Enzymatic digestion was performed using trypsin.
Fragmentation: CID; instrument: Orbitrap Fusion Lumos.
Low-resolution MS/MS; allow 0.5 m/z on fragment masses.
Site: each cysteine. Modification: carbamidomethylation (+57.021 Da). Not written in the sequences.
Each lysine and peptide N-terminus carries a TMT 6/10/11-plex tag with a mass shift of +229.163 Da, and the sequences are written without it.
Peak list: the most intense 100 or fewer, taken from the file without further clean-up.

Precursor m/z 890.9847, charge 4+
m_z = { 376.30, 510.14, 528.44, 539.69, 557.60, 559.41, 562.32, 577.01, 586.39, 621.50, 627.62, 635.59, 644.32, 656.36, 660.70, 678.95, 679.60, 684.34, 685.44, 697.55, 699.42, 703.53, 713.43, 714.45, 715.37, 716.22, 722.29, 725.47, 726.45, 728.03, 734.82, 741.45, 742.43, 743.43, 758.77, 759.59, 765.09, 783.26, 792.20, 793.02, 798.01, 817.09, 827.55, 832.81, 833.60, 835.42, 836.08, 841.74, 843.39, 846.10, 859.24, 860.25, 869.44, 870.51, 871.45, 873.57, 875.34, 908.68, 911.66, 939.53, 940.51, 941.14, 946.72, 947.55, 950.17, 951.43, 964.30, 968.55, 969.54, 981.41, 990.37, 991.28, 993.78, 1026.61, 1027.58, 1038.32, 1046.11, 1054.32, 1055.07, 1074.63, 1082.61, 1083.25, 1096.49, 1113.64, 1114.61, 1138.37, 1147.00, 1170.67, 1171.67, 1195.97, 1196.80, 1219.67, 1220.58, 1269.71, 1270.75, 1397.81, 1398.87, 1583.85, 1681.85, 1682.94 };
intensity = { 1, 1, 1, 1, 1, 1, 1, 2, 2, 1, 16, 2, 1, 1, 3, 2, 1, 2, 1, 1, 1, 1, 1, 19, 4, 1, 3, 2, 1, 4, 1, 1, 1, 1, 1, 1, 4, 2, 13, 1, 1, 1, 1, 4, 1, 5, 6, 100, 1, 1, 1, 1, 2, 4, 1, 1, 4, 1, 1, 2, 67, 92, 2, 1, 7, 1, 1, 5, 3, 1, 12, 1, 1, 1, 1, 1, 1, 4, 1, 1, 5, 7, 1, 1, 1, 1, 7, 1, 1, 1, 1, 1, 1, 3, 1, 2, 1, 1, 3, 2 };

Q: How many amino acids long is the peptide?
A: 28 residues long.

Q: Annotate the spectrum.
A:
835.42  y12^2
940.51  y14^2 +PI
627.62  y14^3
660.70  y15^3 +V
1054.32  y16^2 +Q
1082.61  y17^2 +G
722.29  y17^3
1147.00  y18^2 +Q
765.09  y18^3
950.17  y24^3
714.45  b4
939.53  b6 +PQ
1269.71  b10
728.03  b12^2 +QG
1681.85  b14 +QV
841.74  b14^2
990.37  y15^2 or b17^2
715.37  b4 iso1
1270.75  b10 iso1
1682.94  b14 iso1

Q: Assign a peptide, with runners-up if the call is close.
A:
* ENLQPQSSGVQGQVPISPEPLQRPEM(ox)LK [0.99]